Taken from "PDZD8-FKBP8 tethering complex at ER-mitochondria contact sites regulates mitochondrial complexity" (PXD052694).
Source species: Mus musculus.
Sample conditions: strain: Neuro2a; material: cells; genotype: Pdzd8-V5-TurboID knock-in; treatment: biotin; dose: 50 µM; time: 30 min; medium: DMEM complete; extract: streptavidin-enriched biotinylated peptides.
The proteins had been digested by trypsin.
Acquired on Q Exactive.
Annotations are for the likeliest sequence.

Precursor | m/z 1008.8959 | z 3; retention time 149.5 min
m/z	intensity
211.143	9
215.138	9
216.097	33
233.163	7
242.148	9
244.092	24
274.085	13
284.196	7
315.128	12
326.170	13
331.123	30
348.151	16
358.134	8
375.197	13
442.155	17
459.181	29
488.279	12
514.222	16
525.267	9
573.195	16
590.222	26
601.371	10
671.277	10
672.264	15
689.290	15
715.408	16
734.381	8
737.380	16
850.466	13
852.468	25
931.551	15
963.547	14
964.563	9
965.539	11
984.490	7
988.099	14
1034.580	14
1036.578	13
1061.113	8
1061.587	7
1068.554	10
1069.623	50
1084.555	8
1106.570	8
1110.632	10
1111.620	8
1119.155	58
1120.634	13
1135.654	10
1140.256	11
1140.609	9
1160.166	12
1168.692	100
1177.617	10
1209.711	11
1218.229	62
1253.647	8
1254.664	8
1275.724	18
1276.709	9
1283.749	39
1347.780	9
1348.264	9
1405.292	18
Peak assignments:
  375.197 y3 +NNK
  488.279 y4 +I
  601.371 y5 +L
  715.408 y6 +N
  852.468 y7 +H
  965.539 y8 +L
  1036.578 y9 +A
  1135.654 y10 +V
  931.551 y17²⁺
  988.099 y18²⁺ +L
  1069.623 y19²⁺ +Y
  1119.155 y20²⁺ +V
  1168.692 y21²⁺ +V
  1218.229 y22²⁺ +V
  1283.749 y23²⁺ +M
  1347.780 y24²⁺ +Q
  1405.292 y25²⁺ +D
  216.097 b2 +TN
  331.123 b3 +D
  459.181 b4 +Q
  590.222 b5 +M
  689.290 b6 +V
  1061.113 y19-NH3²⁺
  1110.632 y20-NH3²⁺
  1160.166 y21-NH3²⁺
  1209.711 y22-NH3²⁺
  442.155 b4-NH3
  573.195 b5-NH3
  671.277 b6-H2O
  672.264 b6-NH3
  244.092 internal DQ
  284.196 internal VAL
  358.134 internal NDQ
Top hit: TNDQMVVVYLASLIRSVVALHNLINNK
Certainty: 0.99
Calculated mass: 3023.6590 Da; Precursor mass error: +2.3 ppm; Intensity explained: 69%; Bonds covered: 17 of 26; From protein: 26S proteasome non-ATPase regulatory subunit 7 (Psmd7, P26516); Taxon: Mus musculus; Precursor neutral mass: 3023.666 Da; Stretches of unproven order: T1-N2, A11-V17, N25-K27